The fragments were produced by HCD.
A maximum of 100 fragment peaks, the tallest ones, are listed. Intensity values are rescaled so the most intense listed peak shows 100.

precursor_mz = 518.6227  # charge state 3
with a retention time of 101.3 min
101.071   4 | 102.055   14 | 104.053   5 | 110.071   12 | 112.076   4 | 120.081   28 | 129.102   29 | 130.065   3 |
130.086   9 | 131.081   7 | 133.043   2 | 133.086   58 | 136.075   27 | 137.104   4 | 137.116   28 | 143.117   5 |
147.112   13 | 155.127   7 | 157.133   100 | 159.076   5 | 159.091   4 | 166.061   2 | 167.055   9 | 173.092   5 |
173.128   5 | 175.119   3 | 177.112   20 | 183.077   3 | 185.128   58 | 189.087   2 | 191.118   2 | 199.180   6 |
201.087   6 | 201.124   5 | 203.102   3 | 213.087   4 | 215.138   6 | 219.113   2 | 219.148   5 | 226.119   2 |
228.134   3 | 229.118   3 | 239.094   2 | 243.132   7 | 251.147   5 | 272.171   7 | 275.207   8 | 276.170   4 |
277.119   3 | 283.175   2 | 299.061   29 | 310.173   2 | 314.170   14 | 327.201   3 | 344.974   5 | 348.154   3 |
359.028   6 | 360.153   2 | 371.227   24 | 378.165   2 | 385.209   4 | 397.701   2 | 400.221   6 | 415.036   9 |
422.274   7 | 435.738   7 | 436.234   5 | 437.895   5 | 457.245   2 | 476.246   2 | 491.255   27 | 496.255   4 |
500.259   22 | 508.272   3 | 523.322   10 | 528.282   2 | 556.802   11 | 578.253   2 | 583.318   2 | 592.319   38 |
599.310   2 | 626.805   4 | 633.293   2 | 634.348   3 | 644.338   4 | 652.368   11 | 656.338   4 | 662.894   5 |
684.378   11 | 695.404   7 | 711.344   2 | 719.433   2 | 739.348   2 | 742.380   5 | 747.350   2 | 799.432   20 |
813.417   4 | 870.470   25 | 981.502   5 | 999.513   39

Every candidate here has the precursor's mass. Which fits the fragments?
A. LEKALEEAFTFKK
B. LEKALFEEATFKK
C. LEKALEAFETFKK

Option C, LEKALEAFETFKK. Ion matches (b and y): 12 for A, 10 for B and 15 for C.

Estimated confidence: 0.99
What each peak is:
102.06	imm(E)
120.08	imm(F)
129.10	y1-H2O
130.09	y1-NH3
147.11	y1
177.11	b3-H2O^2+
215.14	a2
243.13	b2
275.21	y2
314.17	ALE internal
348.15	EAF internal
360.15	FET-H2O internal
371.23	b3
378.17	FET internal
385.21	ALEA internal
400.22	y6^2+
422.27	y3
435.74	y7^2+
491.26	y8-H2O^2+
500.26	y8^2+
523.32	y4
556.80	y9^2+
583.32	y10-H2O^2+
592.32	y10^2+
634.35	y5-H2O
652.37	y5
799.43	y6
870.47	y7
981.50	y8-H2O
999.51	y8